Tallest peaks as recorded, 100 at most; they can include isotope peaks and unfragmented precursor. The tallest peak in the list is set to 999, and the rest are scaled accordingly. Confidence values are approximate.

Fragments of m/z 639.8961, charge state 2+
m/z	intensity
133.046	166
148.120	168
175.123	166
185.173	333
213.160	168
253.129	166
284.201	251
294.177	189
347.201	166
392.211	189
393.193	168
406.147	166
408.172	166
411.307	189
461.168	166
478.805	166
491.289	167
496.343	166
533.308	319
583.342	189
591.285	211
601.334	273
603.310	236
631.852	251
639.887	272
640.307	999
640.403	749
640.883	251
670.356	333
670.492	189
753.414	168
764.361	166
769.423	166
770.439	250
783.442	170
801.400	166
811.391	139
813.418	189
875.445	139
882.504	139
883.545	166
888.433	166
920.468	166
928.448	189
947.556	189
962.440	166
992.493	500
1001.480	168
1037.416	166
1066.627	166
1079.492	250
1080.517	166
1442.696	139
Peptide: LVALLVHTGVTR, probability 99%
PTMs: none; Precursor error: -3.4 ppm; Intensity explained: 18%; Bonds covered: 8 of 11; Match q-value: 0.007; Neutral mass: 1277.778 Da; Residues whose order the peaks leave open: T8-T11
Peak identities: y1 175.123, y5 533.308, y6 670.356, y7 769.423, y8 882.504, y10 1066.627, y11 2+ 583.342, b2 213.160, b3 284.201, prec 2+ 639.887

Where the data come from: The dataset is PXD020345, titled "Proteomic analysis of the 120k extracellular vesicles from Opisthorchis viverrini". The sample was obtained from Opisthorchis viverrini. The digestion used trypsin. Acquired on TripleTOF 6600.